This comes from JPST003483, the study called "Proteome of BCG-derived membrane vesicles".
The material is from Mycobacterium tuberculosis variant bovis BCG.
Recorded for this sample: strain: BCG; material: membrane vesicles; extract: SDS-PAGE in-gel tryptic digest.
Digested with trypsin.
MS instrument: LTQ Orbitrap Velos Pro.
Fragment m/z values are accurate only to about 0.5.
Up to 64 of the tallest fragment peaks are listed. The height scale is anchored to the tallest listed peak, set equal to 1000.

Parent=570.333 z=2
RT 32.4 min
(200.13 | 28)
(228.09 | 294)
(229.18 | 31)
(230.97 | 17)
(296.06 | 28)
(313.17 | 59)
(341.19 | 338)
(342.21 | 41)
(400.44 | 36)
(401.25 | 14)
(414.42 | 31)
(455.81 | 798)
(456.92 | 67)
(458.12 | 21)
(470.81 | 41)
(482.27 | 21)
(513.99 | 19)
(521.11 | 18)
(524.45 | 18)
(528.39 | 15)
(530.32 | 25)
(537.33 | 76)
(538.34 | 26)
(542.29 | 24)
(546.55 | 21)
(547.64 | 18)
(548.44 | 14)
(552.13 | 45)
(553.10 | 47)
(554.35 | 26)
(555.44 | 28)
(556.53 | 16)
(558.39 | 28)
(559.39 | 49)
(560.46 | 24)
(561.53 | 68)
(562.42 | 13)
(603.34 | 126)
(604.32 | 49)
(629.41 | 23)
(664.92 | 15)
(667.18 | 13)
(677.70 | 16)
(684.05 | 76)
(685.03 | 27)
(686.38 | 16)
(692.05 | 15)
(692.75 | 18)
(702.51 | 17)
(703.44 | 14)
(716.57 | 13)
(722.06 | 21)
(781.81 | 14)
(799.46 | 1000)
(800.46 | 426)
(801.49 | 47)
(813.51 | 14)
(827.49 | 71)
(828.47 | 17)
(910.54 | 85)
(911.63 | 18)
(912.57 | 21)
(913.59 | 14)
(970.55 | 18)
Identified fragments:
603.34	y5
799.46	y7
912.57	y8
228.09	b2
341.19	b3
537.33	b5
200.13	a2
313.17	a3
538.34	b5 isotope
604.32	y5 isotope
800.46	y7 isotope
913.59	y8 isotope
Best candidate: [+57.0215]-LGIPVPYAPR
P(correct): 35%
Neutral mass: 1138.651 Da